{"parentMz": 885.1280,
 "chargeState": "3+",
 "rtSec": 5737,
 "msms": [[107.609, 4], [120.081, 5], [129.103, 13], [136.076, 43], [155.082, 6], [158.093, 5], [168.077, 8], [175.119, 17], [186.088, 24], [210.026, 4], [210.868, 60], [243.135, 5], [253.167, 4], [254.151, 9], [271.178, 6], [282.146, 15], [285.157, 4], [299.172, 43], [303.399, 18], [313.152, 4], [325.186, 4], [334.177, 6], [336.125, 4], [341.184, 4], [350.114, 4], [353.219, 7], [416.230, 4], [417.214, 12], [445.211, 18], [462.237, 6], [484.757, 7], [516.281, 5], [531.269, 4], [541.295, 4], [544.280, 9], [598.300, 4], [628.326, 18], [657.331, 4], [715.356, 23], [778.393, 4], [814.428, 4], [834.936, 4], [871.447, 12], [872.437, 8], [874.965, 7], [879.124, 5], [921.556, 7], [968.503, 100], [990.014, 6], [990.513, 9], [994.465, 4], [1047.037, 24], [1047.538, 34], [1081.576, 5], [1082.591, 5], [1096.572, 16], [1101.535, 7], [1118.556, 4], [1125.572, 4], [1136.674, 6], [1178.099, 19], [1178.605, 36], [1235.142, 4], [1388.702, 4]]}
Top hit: QGIYVNTEGRPQQTLPGVSPPGMAR 0.99
PTMs: none; Elemental formula: C114H185N35O36S; Intensity explained: 73%; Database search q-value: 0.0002; Residues the ladder does not order: Q1-G2, T7-E8, G9-R10, P11-T14, P21-A24
Ion assignments:
mz,ion
175.12,y1+
531.27,y5+
628.33,y6+
715.36,y7+
814.43,y8+
871.45,y9+
968.50,y10+
484.76,y10++
1081.58,y11+
541.30,y11++
874.97,y17++
990.01,y19++
1047.04,y20++
1096.57,y21++
1178.10,y22++
186.09,b2+
299.17,b3+
462.24,b4+
1118.56,b10+
168.08,b2-H2O+
282.15,b3-NH3+
445.21,b4-NH3+
544.28,b5-NH3+
657.33,b6-H2O+
1101.54,b10-NH3+
778.39,b14-NH3++
158.09,a2+
271.18,a3+
879.12,precursor-H2O+++
155.08,int. PG
254.15,int. PGV
334.18,int. GIY
341.18,int. PGVS
136.08,immonium Y
990.51,y19++ M+1
1047.54,y20++ M+1
1178.61,y22++ M+1

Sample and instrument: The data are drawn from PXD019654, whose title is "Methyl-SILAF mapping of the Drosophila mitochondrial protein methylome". The sample was taken from Drosophila melanogaster. Digestion enzyme: trypsin. Peptide fragmentation: HCD.